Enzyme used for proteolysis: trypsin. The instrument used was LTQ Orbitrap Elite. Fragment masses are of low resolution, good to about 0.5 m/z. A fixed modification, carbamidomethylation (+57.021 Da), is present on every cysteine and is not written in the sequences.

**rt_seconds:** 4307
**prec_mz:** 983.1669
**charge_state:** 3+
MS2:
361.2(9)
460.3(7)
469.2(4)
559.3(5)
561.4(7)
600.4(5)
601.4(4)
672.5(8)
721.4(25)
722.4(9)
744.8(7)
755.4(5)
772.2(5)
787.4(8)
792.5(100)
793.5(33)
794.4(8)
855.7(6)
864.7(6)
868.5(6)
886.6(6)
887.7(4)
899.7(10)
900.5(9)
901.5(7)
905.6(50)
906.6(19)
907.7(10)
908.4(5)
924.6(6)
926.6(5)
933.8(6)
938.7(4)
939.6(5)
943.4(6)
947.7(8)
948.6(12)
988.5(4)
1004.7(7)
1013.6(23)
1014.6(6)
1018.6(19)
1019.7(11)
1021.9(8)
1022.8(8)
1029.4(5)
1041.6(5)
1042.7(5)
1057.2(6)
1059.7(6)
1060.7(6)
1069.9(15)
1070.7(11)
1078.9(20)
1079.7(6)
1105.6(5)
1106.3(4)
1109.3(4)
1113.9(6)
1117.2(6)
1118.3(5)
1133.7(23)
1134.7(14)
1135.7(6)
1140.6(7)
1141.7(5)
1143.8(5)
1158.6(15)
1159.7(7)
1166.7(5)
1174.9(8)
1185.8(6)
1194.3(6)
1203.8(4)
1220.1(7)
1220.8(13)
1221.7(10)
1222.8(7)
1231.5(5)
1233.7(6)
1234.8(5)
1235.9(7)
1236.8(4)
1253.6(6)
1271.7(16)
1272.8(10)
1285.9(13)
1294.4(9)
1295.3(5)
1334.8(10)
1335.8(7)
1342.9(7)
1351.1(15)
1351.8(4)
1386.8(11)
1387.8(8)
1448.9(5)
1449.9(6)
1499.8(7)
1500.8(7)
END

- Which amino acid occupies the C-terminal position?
  Lysine, i.e. K.

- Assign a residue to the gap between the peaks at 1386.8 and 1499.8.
  Peak-to-peak difference 113.0; matches leucine or isoleucine (L/I), residue mass 113.1.

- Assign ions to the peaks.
  561.4 = y5; 721.4 = y6 +C; 792.5 = y7 +A; 905.6 = y8 +I; 1018.6 = y9 +L; 1133.7 = y10 +D; 1220.8 = y11 +S; 1334.8 = y12 +N; 1448.9 = y13 +N; 600.4 = b5; 1059.7 = b9; 1158.6 = b10 +V; 1271.7 = b11 +L; 1386.8 = b12 +D; 1499.8 = b13 +L; 1021.9 = b18(2+); 1078.9 = b19(2+) +I; 1194.3 = b21(2+) +AC; 1294.4 = b23(2+) +TV; 1351.1 = b24(2+) +I; 1140.6 = b10-H2O; 1069.9 = b19-H2O(2+); 361.2 = y3 or y6(2+); 722.4 = y6 isotope; 793.5 = y7 isotope; 906.6 = y8 isotope; 1019.7 = y9 isotope; 1134.7 = y10 isotope; 1141.7 = b10-H2O isotope; 1159.7 = b10 isotope; 1221.7 = y11 isotope; 1272.8 = b11 isotope; 1335.8 = y12 isotope; 1387.8 = b12 isotope; 1500.8 = b13 isotope

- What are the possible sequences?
  EEDLIKTDDVLDLNNSDLIACTVITK
Estimated confidence: very high
Other candidates: nothing close

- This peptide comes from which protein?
  C-type lectin domain containing 16A (Clec16a, A0A8I5ZW56), residues 703 to 728.

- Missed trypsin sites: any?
  Yes, 1; the enzyme did not cut after K6.

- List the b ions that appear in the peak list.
  b5, b9, b10, b11, b12, b13, b18, b19, b21, b23 and b24.